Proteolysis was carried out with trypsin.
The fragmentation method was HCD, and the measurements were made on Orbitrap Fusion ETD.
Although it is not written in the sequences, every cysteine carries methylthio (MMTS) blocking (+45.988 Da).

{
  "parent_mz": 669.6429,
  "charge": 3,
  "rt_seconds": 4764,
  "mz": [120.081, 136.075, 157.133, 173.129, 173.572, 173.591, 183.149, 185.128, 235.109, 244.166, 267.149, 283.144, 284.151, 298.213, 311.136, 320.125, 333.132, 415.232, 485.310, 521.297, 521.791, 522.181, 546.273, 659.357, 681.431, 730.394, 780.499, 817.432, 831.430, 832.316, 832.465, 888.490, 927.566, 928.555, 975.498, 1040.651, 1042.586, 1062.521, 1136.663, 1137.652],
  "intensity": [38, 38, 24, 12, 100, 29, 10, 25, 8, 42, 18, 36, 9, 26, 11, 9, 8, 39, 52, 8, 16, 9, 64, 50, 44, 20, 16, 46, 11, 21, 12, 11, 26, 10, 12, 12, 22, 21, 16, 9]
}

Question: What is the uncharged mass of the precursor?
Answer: 2005.907 Da; that is (m/z − 1.00728) times 3.

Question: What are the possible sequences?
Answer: YFDSFGDLSSASAIMGNPK
Confidence in the match: 99%

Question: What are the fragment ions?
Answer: y2+ (244.17), y4+ (415.23), y5+ (546.27), y6+ (659.36), y7+ (730.39), y8+ (817.43), y10+ (975.50), y11+ (1062.52), b2+ (311.14), b7+ (832.32), a2+ (283.14), internal AI-CO (157.13), internal AI (185.13), internal SF (235.11), internal FGD (320.13), F immonium (120.08), Y immonium (136.08)

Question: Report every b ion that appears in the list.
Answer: b2 and b7.

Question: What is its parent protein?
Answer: Hemoglobin subunit beta-2 (Hbb-b2, P02089), residues 42 to 60 (shared; other genes: 1).

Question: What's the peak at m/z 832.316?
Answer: The ion at m/z 832.316 is b7+, corresponding to the first 7 residues (YFDSFGD), charge 1+.

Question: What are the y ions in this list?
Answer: y2, y4, y5, y6, y7, y8, y10 and y11.